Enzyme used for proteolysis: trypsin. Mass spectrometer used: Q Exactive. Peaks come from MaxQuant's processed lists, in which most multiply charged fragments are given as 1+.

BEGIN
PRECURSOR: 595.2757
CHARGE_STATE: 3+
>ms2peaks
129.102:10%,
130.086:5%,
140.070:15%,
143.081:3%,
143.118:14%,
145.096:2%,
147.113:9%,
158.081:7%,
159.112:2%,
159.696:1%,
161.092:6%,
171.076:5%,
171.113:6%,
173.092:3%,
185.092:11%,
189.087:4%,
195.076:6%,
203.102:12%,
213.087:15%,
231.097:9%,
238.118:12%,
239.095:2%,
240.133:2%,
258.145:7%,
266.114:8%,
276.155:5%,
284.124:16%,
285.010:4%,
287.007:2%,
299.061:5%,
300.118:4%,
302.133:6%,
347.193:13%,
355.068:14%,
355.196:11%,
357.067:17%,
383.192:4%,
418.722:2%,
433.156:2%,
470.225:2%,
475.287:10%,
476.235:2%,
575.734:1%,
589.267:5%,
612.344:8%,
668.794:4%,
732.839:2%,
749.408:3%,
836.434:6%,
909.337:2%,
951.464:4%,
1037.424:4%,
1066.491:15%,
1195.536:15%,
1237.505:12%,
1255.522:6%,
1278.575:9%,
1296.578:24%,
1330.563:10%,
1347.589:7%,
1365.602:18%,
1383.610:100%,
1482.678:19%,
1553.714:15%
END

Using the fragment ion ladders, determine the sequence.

The precursor sits at m/z 595.2757 with charge 3+, so the neutral mass is 1782.805 Da.

Series: y; read from: C-terminus; start: water plus a proton (19.018):
y1 147.113: +128.095 = K
y2 276.155: +129.042 = E
y3 347.193: +71.038 = A
y4 475.287: +128.094 = K
y5 612.344: +137.057 = H
y6 749.408: +137.064 = H
y7 836.434: +87.026 = S
y8 951.464: +115.030 = D
y9 1066.491: +115.027 = D
y10 1195.536: +129.045 = E
y11 1296.578: +101.042 = T
y12 1383.610: +87.032 = S
y13 1482.678: +99.068 = V
y14 1553.714: +71.036 = A
From the last y ion up to MH+: 230.10 = possibly E + T, or M + V (order not shown)

With a proton (1.007) as the starting point, the b ladder from the N-terminus reads:
b2 231.097: +230.090 = possibly E + T, or M + V (order not shown)
b3 302.133: +71.036 = A

Reading, N- to C-terminus: (230.090 Da)AVSTEDDSHHKAEK (unresolved stretches are given as masses).

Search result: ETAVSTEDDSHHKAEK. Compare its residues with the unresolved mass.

230.090: ET, 230.090 by calculation
The whole peptide comes to 1782.802 Da, against 1782.805 measured.

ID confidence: 99%
Peak labels: y(1) (147.113); y(2) (276.155); y(3) (347.193); y(4) (475.287); y(5) (612.344); y(6) (749.408); y(7) (836.434); y(7) 2+ (418.722); y(8) (951.464); y(8) 2+ (476.235); y(9) (1066.491); y(10) (1195.536); y(11) (1296.578); y(12) (1383.610); y(13) (1482.678); y(14) (1553.714); b(2) (231.097); b(3) (302.133); y(1)-H2O (129.102); y(1)-NH3 (130.086); y(2)-H2O (258.145); y(11)-H2O (1278.575); y(12)-H2O (1365.602); y(13)-H2O 2+ (732.839); b(2)-H2O (213.087); b(3)-H2O (284.124); b(4)-H2O (383.192); b(5)-H2O (470.225); a(2) (203.102); prec-H2O 3+ (589.267); int AV-CO (143.118); int TA-CO (145.096); int ST-CO (161.092); int ST-H2O (171.076); int AV (171.113); int TA (173.092); int ST (189.087); int STED (433.156)